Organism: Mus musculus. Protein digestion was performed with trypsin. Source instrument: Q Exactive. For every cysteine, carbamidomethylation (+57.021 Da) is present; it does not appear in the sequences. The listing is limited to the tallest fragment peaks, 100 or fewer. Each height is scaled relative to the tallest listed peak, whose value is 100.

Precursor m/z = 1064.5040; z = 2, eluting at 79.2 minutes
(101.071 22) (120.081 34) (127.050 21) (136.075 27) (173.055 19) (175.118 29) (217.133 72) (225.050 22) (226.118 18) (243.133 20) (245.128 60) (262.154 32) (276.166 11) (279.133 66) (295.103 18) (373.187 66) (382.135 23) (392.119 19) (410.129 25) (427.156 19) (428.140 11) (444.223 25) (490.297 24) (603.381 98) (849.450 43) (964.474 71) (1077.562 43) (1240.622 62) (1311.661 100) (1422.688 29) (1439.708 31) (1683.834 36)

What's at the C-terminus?
R, arginine.

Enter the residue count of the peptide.
19 amino acid residues.

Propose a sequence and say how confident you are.
GDGTNPFQAYLDMDLTLTR
Posterior probability: 0.99

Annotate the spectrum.
175.118 -> y1, 276.166 -> y2, 490.297 -> y4, 603.381 -> y5, 849.450 -> y7, 964.474 -> y8, 1077.562 -> y9, 1240.622 -> y10, 1311.661 -> y11, 1439.708 -> y12, 1683.834 -> y14, 173.055 -> b2, 1422.688 -> y12-NH3, 427.156 -> b5-H2O, 428.140 -> b5-NH3, 217.133 -> int(PF-CO), 245.128 -> int(PF), 373.187 -> int(PFQ), 444.223 -> int(PFQA), 101.071 -> Q immonium, 120.081 -> F immonium, 136.075 -> Y immonium

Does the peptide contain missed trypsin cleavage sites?
No, none.

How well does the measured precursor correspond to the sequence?
The m/z calculates to 1064.5044, so the error is -0.4 ppm.

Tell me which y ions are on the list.
y1, y2, y4, y5, y7, y8, y9, y10, y11, y12 and y14.